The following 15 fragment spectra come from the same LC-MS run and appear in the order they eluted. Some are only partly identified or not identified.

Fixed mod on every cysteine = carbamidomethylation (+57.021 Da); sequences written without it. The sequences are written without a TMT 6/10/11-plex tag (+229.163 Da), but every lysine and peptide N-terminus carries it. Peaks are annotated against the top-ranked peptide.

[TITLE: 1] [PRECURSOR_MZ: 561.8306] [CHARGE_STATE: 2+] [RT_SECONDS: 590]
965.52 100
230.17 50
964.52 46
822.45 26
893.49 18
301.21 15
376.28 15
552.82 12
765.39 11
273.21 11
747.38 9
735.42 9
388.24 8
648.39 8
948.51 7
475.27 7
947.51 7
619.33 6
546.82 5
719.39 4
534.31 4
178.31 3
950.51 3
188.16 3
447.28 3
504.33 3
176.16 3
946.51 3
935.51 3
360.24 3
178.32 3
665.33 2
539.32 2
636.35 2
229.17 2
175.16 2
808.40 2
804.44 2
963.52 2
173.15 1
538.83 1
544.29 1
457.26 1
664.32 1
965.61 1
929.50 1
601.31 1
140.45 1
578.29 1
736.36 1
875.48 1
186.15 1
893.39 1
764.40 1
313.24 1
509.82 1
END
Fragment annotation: 230.17 (cleaved tag), 273.21 (a1), 301.21 (b1), 360.24 (a2), 376.28 (y1), 388.24 (b2), 447.28 (a3), 457.26 (b3-H2O), 475.27 (b3), 504.33 (y2), 544.29 (b4-H2O), 552.82 (precursor-H2O²⁺), 601.31 (b5-H2O), 619.33 (b5), 648.39 (y4), 719.39 (a6), 735.42 (y5), 747.38 (b6), 804.44 (y6-H2O), 822.45 (y6)
Suggested sequence: ASSSGQK
Posterior probability: 75%
Close rivals: nothing close

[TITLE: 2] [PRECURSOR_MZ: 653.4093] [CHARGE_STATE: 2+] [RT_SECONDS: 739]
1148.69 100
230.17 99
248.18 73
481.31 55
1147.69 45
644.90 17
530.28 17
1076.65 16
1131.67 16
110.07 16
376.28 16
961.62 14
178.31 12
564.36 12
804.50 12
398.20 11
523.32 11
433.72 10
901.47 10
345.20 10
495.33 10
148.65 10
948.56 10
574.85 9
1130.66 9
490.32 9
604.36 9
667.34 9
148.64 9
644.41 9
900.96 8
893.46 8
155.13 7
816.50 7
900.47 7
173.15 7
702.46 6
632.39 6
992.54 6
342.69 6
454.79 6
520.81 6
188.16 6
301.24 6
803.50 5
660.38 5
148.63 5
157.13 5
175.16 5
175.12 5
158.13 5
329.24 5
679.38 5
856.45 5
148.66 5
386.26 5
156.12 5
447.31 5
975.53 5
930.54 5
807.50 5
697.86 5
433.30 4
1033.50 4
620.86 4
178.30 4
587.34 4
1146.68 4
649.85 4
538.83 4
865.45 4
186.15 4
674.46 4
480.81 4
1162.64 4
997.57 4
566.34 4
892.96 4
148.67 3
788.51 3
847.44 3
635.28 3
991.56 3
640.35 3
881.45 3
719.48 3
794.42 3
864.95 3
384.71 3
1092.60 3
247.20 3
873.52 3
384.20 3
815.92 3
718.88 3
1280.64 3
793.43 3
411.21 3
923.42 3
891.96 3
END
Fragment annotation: none made
Suggested sequence: none found

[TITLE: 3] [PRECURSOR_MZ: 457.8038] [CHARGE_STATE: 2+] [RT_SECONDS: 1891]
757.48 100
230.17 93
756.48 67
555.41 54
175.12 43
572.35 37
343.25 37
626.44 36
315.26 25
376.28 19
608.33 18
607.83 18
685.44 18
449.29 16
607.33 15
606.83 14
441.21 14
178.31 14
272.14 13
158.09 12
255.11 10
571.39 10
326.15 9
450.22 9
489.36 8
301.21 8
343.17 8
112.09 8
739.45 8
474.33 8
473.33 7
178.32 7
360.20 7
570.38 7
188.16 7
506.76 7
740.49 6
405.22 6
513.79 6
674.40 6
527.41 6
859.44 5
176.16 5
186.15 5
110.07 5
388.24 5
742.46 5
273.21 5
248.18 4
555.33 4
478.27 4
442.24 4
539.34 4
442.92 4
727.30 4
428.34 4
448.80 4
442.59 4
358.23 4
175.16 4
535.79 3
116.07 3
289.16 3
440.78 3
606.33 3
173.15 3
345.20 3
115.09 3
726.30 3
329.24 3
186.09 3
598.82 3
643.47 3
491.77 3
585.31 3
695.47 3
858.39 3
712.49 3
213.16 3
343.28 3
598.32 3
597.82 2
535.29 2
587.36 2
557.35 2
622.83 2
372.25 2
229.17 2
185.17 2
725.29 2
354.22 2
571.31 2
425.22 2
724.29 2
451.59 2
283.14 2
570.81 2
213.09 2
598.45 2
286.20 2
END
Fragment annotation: none made
Suggested sequence: unidentified

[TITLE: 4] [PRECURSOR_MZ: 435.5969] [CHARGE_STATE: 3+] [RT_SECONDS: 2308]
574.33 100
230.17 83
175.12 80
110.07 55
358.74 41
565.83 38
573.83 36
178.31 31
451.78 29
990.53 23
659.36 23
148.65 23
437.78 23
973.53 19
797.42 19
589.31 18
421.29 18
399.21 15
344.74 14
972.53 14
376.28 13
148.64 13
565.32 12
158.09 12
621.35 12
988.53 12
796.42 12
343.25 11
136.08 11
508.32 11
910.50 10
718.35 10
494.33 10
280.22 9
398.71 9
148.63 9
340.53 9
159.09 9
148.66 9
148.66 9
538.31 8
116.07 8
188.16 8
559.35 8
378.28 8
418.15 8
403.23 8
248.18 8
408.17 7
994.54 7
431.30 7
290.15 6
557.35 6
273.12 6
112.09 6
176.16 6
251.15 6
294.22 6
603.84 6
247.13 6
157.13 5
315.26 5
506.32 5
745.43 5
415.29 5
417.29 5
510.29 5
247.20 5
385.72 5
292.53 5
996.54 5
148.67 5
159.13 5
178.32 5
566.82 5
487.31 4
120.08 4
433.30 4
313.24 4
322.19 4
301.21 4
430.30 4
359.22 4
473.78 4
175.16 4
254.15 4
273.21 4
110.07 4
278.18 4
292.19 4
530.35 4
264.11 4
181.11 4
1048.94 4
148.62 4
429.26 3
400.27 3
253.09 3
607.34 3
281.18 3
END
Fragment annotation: none made
Suggested sequence: no peptide assigned

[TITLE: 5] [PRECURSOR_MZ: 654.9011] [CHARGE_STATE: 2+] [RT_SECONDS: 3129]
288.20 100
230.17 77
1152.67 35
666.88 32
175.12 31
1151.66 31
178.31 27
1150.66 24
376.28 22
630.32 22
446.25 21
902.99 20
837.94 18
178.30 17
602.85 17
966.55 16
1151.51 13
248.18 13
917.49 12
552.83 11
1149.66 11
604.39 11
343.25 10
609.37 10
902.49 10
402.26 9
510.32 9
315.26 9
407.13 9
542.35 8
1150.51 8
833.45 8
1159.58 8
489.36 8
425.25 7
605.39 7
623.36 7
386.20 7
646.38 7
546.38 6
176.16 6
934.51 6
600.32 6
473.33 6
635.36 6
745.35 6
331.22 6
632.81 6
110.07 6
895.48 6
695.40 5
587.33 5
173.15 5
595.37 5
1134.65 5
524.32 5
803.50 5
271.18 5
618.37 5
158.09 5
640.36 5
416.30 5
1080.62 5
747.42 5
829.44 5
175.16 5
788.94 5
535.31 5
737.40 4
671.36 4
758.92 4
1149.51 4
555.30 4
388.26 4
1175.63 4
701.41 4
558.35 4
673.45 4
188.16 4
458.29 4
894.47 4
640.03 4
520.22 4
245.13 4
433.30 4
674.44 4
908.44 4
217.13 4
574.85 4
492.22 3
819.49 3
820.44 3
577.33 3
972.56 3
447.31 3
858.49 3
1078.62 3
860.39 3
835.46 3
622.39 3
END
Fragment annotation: 230.17 (cleaved tag), 315.26 (a1), 343.25 (b1), 376.28 (y1), 489.36 (y2), 546.38 (y3), 635.36 (b3), 674.44 (y4), 820.44 (b5), 966.55 (y6)
Suggested sequence: IYEQGLK
Posterior probability: 80%
Close rivals: nothing close

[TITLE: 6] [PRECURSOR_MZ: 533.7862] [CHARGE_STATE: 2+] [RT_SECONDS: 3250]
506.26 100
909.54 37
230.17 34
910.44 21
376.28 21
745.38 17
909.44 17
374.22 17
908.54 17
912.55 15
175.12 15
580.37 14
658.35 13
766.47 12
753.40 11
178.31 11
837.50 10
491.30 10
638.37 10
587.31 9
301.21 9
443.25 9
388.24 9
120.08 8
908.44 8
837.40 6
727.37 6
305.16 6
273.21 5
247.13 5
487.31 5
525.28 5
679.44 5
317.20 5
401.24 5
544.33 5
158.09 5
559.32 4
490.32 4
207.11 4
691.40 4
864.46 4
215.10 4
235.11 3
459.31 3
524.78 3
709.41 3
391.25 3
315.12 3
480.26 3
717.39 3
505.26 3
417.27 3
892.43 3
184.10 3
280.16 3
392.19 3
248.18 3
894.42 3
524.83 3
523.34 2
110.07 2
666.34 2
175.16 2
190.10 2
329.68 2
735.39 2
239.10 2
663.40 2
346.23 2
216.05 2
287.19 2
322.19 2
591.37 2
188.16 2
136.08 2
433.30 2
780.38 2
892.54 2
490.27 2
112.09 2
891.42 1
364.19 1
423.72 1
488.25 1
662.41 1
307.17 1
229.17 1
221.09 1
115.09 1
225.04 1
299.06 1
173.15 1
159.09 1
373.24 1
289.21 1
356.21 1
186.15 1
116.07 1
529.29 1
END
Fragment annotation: none made
Suggested sequence: unidentified

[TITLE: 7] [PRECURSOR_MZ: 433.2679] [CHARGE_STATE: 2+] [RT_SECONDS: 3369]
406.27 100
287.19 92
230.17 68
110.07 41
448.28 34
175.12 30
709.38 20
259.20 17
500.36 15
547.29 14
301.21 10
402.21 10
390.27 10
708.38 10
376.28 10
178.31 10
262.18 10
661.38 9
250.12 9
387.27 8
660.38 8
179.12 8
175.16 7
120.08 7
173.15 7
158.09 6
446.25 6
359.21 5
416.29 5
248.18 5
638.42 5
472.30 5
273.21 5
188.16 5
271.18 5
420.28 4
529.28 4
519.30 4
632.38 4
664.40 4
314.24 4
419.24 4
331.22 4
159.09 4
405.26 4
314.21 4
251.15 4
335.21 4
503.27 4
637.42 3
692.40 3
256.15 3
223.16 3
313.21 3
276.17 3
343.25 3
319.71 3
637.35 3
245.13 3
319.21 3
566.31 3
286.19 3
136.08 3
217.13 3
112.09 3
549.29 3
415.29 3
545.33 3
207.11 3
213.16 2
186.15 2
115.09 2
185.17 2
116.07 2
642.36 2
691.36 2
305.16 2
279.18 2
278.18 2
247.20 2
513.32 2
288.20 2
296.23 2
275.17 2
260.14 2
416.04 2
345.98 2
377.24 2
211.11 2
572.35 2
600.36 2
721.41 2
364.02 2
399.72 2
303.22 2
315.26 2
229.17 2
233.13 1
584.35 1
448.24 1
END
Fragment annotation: none made
Suggested sequence: no confident match

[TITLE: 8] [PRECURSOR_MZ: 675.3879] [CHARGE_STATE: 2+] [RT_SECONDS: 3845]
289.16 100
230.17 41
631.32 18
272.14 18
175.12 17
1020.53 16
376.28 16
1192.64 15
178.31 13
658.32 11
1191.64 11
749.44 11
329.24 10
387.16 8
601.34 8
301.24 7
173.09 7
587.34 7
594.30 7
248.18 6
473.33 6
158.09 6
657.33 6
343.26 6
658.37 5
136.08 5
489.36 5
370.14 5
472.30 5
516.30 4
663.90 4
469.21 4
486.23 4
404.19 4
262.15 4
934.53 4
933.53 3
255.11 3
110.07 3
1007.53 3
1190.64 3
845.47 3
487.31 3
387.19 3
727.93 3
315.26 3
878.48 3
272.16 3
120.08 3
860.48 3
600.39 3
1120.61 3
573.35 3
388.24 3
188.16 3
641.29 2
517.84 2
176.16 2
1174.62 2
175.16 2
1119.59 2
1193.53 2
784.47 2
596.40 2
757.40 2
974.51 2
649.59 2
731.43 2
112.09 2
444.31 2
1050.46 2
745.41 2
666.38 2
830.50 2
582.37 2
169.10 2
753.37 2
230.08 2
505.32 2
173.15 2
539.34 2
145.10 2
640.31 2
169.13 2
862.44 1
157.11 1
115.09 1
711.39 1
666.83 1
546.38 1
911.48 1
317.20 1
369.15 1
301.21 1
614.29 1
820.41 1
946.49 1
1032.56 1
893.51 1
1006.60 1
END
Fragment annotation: 120.08 (F immonium), 230.17 (cleaved tag), 315.26 (a1), 343.26 (b1), 376.28 (y1), 444.31 (a2), 472.30 (b2), 487.31 (y2-H2O), 505.32 (y2), 573.35 (a3), 601.34 (b3), 666.38 (precursor-H2O²⁺), 731.43 (y4-H2O), 749.44 (y4), 878.48 (y5), 974.51 (b6), 1007.53 (y6)
Suggested sequence: LEEPFEK
Posterior probability: 60%
Close rivals: nothing close

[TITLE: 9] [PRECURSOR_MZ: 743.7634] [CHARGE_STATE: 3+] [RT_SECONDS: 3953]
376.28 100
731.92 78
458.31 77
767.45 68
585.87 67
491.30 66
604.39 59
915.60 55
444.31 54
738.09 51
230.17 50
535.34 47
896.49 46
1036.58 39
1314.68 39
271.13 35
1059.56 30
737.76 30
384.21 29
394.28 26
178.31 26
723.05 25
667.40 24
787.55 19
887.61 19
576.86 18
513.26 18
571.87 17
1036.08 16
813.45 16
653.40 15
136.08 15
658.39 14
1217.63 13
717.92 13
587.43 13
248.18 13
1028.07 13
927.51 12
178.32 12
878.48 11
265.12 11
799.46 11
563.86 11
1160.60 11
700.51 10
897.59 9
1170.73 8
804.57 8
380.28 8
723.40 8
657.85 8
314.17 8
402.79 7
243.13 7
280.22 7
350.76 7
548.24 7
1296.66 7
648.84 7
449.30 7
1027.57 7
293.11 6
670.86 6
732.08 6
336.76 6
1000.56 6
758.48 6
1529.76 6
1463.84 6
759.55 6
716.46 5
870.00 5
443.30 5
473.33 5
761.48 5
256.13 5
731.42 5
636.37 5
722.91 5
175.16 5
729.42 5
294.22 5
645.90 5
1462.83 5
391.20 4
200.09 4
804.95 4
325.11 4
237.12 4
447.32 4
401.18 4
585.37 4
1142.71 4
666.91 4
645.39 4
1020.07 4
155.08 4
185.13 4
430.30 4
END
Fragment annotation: 136.08 (Y immonium), 230.17 (cleaved tag), 376.28 (y1), 449.30 (b5-H2O²⁺), 458.31 (b5²⁺), 491.30 (y2), 604.39 (y3), 648.84 (y9-H2O²⁺), 657.85 (y9²⁺), 722.91 (b10-H2O²⁺), 731.92 (b10²⁺), 737.76 (precursor-H2O³⁺), 738.09 (precursor-NH3³⁺), 767.45 (y4), 804.95 (b11-NH3²⁺), 813.45 (b11²⁺), 870.00 (b12²⁺), 887.61 (a5), 897.59 (b5-H2O), 915.60 (b5), 927.51 (b13²⁺), 1296.66 (y9-H2O), 1314.68 (y9), 1462.83 (b10), 1463.84 (b10 13C)
Suggested sequence: SAGKLVAFDDYLDK
Posterior probability: 60%
Close rivals: nothing close

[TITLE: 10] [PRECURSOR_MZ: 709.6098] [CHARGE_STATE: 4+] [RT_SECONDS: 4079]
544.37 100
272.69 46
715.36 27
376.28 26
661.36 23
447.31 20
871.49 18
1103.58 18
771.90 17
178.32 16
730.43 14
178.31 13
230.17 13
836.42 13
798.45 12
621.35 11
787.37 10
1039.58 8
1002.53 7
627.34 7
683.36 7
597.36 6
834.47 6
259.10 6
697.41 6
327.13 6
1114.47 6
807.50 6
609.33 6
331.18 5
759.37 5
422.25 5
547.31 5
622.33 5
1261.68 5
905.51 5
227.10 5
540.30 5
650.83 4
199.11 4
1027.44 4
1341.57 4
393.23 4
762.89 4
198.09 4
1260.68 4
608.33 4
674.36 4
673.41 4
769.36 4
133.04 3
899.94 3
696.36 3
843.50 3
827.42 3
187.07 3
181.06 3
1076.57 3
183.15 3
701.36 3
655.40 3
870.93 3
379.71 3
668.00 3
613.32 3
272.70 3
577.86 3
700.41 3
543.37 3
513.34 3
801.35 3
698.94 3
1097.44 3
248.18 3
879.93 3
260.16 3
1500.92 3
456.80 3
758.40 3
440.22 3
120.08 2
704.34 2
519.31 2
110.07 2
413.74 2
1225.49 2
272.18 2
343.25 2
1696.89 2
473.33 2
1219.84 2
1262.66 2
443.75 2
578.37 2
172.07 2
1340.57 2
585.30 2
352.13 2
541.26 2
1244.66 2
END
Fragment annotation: none made
Suggested sequence: unknown

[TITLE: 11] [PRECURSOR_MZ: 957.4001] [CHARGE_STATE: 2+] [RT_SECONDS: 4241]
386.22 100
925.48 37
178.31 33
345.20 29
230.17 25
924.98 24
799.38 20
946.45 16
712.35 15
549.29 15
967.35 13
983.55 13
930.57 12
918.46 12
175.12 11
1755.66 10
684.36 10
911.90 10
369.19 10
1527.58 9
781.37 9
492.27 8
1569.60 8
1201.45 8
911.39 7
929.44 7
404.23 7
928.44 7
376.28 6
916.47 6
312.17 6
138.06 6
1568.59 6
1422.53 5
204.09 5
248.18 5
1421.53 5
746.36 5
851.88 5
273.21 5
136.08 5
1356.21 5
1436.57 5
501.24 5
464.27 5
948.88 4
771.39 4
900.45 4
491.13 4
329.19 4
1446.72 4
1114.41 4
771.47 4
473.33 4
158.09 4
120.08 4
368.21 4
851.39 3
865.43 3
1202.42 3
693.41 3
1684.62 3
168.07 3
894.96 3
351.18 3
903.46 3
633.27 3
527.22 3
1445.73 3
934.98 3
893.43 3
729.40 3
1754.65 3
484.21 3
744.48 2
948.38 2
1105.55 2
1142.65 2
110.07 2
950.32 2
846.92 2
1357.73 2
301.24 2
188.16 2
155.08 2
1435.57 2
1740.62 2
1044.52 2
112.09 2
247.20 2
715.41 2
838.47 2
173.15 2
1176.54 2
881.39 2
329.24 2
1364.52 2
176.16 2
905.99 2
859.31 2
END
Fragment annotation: none made
Suggested sequence: not identified

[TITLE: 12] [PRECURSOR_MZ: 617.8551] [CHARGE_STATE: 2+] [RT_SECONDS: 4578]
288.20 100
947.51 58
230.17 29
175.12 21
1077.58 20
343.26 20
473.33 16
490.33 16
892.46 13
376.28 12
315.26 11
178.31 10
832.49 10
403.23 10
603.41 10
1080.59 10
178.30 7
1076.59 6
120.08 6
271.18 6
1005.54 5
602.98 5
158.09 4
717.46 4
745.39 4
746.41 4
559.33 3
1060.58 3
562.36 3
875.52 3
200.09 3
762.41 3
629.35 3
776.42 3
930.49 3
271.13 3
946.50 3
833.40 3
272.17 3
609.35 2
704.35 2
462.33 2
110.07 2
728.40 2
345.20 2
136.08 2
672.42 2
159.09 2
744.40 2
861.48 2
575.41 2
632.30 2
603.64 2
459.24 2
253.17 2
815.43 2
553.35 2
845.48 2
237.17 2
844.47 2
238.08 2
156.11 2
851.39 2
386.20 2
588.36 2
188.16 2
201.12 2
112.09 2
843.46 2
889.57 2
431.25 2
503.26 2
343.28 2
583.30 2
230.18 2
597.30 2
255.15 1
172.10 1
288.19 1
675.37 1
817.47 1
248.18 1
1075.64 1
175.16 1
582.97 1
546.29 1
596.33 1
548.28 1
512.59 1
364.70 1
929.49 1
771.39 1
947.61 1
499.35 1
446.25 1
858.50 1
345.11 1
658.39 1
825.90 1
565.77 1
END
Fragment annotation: 112.09 (R-NH3 immonium), 120.08 (F immonium), 158.09 (y1-NH3), 175.12 (y1), 230.17 (cleaved tag), 271.18 (y2-NH3), 288.20 (y2), 315.26 (a1), 343.26 (b1), 345.11 (NDD internal), 386.20 (y3-NH3), 403.23 (y3), 462.33 (a2), 490.33 (b2), 575.41 (a3), 603.41 (b3), 609.35 (precursor-NH3²⁺), 632.30 (y5), 717.46 (b4), 745.39 (y6), 832.49 (b5), 892.46 (y7), 929.49 (b6-H2O), 930.49 (b6-NH3), 947.51 (b6)
Suggested sequence: IFLNDDLR
Posterior probability: 90%
Close rivals: nothing close
Chemical formula: C53[13C]4H92N13[15N]O16; Bond coverage: 7 of 7; Order taken from the database: none

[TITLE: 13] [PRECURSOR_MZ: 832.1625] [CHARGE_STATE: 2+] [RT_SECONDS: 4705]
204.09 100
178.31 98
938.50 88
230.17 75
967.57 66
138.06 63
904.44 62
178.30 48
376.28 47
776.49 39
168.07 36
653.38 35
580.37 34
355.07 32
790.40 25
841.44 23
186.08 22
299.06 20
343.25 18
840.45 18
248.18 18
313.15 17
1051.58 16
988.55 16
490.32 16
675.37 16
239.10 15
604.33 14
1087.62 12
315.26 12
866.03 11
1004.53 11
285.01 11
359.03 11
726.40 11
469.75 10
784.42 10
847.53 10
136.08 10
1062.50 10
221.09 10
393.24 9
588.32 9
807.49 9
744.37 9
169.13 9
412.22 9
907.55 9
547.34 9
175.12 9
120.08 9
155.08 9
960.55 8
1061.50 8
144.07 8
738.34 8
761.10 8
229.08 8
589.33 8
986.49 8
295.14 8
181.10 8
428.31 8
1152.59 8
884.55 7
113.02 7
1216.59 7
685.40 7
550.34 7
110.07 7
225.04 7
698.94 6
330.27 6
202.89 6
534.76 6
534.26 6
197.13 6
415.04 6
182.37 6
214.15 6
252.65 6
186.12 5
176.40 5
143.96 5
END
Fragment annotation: none made
Suggested sequence: unknown

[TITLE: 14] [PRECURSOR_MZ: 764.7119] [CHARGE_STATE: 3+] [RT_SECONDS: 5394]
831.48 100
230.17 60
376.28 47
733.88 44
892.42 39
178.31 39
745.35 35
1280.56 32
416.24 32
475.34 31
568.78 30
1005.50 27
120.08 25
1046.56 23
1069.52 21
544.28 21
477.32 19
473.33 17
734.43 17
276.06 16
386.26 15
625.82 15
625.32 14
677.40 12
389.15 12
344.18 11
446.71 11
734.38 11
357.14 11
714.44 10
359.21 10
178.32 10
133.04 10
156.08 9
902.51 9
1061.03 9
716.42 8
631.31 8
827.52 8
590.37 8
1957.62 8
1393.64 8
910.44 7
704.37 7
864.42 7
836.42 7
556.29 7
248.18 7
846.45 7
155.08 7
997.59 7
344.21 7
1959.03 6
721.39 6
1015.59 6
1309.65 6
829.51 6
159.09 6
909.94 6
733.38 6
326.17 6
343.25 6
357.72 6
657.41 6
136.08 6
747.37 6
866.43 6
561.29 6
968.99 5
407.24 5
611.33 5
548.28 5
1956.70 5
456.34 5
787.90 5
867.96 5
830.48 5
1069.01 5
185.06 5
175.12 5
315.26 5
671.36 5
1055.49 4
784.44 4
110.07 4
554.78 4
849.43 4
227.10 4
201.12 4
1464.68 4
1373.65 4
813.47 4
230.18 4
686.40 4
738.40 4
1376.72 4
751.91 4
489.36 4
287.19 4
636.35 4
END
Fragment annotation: none made
Suggested sequence: unknown

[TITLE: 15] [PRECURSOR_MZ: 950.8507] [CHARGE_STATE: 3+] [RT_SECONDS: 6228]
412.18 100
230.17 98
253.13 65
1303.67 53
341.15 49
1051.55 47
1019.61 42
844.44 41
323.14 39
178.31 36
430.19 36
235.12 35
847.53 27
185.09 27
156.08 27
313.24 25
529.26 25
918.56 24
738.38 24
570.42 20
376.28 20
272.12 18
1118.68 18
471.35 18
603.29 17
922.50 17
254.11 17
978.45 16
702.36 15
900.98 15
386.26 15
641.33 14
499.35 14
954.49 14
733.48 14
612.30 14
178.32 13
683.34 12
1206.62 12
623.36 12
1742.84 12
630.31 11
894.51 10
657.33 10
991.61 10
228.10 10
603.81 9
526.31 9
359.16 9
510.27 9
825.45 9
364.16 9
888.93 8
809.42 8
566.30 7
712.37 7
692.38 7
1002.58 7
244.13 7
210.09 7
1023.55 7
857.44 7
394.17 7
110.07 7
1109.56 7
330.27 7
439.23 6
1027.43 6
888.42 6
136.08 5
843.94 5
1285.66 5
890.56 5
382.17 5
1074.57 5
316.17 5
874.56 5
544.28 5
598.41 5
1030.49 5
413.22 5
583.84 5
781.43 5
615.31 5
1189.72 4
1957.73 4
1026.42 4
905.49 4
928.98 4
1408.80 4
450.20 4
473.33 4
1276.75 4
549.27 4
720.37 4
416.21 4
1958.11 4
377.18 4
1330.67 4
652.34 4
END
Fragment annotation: none made
Suggested sequence: unidentified

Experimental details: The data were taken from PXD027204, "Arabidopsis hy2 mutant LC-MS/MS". Biological source: Arabidopsis thaliana. Seedlings lysed in urea/SDS buffer, FASP digestion, TMT6 labelling, offline pre-fractionation on Ultimate 3000, nano-LC-MS/MS on Orbitrap Fusion Lumos with EASY-nLC; Proteome Discoverer 2.1 and Scaffold Q+. Experimental condition: strain: Col-4; material: seedlings; genotype: wild type; medium: half-strength Murashige and Skoog, 1% sucrose, agar; fraction: 5. Protease for the digest: trypsin. MS instrument: Orbitrap Fusion Lumos | fragmentation: HCD.